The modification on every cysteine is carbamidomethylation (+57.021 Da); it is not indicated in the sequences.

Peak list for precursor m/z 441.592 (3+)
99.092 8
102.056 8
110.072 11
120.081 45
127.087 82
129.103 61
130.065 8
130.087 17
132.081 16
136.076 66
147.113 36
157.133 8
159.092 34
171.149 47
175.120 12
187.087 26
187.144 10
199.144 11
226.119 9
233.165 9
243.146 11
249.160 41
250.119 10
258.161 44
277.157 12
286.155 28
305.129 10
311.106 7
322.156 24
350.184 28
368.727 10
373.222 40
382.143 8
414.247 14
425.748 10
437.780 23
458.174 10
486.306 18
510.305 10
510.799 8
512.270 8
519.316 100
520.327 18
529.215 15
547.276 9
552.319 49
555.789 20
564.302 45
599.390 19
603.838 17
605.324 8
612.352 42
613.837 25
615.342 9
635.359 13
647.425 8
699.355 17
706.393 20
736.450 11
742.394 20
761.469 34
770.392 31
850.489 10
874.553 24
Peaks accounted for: y_1 147.113 | y_5 647.425 | y_6 761.469 | y_7 874.553 | y_7++ 437.780 | y_8++ 519.316 | y_9++ 612.352 | b_2 286.155 | y_1-H2O 129.103 | y_1-NH3 130.087 | y_8-NH3++ 510.799 | y_9-NH3++ 603.838 | a_2 258.161 | internal KPF 373.222 | immonium F 120.081 | immonium Y 136.076 | immonium W 159.092
Ranking: {"VWYLNKPFKK": "confident, 99%"}
Modified residues: none | Calculated mass: 1321.7547 Da | Bonds covered: 6 of 9 | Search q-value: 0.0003 | Protein match: Eukaryotic translation initiation factor 2A (YGR054W, P53235) | Location: 104-113 | Species: Saccharomyces cerevisiae | Neutral mass: 1321.754 Da | Order taken from the database: K6-K9

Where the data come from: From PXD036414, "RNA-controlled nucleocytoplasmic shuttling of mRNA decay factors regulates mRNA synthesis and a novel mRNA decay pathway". organism=Saccharomyces cerevisiae. Sample details: treatment: anti-FLAG pull-down (bait Xrn1-FLAG); extract: SDS-PAGE in-gel tryptic digest. Digestion enzyme: trypsin. Acquired on Q Exactive with HCD.